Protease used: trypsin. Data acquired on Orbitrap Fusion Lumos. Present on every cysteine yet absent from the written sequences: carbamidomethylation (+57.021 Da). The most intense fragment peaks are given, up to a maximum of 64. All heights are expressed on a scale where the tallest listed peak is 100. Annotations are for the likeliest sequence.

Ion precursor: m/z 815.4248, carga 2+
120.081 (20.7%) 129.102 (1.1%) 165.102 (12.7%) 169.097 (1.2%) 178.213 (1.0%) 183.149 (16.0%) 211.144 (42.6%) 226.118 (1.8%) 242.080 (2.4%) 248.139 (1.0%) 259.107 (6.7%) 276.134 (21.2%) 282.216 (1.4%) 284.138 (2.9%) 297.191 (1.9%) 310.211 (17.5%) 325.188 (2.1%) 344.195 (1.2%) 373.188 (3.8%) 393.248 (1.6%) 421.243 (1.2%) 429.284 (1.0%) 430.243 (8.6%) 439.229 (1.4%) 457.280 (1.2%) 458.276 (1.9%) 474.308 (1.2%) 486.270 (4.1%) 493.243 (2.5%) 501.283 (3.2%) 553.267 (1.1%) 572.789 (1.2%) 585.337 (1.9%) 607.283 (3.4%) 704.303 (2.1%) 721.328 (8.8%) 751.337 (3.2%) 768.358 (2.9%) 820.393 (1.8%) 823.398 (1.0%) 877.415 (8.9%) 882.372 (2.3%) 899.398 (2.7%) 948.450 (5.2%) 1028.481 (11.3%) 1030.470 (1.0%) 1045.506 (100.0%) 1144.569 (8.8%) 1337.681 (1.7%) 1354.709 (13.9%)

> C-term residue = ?
That is lysine (K).

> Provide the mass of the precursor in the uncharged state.
1628.835 Da; that is (m/z − 1.00728) times 2.

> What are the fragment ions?
mz,ion
493.24,y4
607.28,y5
721.33,y6
820.39,y7
877.42,y8
948.45,y9
1045.51,y10
1144.57,y11
572.79,y11^2
1354.71,y13
276.13,b2
373.19,b3
486.27,b4
585.34,b5
129.10,y1-18
704.30,y6-17
1028.48,y10-17
1337.68,y13-17
259.11,b2-17
248.14,a2
458.28,a4
169.10,int. PA
183.15,int. PL-28
211.14,int. PL
226.12,int. QP
310.21,int. PLV
325.19,int. VPAG
439.23,int. PAGVN
553.27,int. PAGVNN
120.08,imm F

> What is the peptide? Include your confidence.
FQPLVPAGVNNSQMK (confidence 0.99)

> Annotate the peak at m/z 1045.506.
Assignment for m/z 1045.506: y10, i.e. the last 10 residues (PAGVNNSQMK), charge 1+.

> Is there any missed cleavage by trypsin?
Count: 0.

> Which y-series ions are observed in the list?
y4, y5, y6, y7, y8, y9, y10, y11 and y13.